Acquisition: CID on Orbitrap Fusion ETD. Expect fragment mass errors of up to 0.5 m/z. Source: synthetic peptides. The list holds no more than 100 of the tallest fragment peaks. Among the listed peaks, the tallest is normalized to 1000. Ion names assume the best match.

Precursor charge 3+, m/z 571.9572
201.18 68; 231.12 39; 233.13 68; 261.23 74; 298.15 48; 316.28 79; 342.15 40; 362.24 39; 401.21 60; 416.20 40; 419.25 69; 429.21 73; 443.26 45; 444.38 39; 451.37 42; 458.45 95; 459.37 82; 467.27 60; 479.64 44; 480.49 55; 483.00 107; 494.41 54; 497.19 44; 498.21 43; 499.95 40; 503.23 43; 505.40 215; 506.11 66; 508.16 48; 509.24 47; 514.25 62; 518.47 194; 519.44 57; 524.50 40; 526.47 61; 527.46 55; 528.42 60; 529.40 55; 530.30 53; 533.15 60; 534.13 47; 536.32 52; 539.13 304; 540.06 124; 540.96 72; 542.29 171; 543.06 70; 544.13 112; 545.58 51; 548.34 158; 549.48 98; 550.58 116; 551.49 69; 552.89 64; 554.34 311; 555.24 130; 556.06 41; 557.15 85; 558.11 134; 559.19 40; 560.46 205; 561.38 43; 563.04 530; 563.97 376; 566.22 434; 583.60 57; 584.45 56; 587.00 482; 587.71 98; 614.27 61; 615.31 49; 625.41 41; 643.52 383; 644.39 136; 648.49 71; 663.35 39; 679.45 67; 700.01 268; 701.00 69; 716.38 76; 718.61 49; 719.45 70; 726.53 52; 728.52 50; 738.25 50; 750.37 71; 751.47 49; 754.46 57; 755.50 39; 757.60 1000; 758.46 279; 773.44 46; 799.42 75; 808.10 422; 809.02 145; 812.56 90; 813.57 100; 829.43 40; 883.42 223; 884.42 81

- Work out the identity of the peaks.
  201.18 (b2), 419.25 (y3), 429.21 (b4), 483.00 (b8++), 505.40 (y12+++), 518.47 (y8++), 539.13 (y13+++), 542.29 (b5), 548.34 (y4), 566.22 (precursor-H2O+++), 587.00 (y9++), 643.52 (y10++), 663.35 (y5), 679.45 (b6), 700.01 (y11++), 750.37 (y6), 757.60 (y12++), 808.10 (y13++)

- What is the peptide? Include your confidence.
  {"VTDLIHRESDEFPR": "99%"}

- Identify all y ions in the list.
  y3, y4, y5, y6, y8, y9, y10, y11, y12 and y13.

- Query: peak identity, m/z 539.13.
  m/z 539.13 corresponds to y13+++, i.e. the last 13 residues (TDLIHRESDEFPR), charge 3+.